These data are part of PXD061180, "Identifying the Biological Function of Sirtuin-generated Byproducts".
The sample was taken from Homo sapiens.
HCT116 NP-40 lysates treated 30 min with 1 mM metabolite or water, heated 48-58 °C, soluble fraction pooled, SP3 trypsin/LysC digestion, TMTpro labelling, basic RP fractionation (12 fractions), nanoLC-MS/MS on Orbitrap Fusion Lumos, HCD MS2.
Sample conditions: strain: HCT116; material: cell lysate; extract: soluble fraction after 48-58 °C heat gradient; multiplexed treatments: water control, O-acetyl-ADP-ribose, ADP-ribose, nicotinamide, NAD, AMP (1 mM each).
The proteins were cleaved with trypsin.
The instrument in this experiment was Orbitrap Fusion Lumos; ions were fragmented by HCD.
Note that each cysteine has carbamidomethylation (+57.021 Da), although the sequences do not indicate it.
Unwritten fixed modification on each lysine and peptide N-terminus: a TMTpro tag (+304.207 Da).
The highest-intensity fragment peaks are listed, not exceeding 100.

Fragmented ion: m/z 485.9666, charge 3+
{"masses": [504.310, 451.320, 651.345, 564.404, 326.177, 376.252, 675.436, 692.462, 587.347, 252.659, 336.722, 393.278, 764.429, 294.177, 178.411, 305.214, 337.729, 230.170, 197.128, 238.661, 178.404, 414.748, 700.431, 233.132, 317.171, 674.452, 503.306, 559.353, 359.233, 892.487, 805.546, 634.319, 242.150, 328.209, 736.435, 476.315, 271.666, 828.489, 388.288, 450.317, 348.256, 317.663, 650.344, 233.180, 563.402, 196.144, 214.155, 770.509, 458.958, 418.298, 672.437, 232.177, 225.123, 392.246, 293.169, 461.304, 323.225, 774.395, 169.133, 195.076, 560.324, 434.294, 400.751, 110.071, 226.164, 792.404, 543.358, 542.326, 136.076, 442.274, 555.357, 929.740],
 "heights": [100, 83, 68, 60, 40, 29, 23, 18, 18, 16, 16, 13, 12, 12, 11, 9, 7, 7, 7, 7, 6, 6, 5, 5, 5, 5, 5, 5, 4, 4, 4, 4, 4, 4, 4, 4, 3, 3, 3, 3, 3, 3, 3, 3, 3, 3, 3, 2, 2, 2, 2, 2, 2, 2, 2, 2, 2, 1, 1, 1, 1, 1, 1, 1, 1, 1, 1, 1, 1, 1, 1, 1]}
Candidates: {"AQM(+15.99)IQIK": 0.99}
Mods: oxidation on M3; Formula: C52[13C]14H116N12[15N]4O17S; Calculated monoisotopic mass: 1454.8776 Da; Explained intensity: 67%; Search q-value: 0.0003
Peak assignments: 451.320 (y1); 226.164 (y1^2); 564.404 (y2); 692.462 (y3); 805.546 (y4); 376.252 (b1); 504.310 (b2); 651.345 (b3); 764.429 (b4); 892.487 (b5); 434.294 (y1-NH3); 674.452 (y3-H2O); 675.436 (y3-NH3); 587.347 (b3-CH4SO); 634.319 (b3-NH3); 700.431 (b4-CH4SO); 828.489 (b5-CH4SO); 348.256 (a1); 476.315 (a2); 736.435 (a4); 214.155 (IQ-CO internal); 242.150 (IQ internal); 305.214 (tag ion)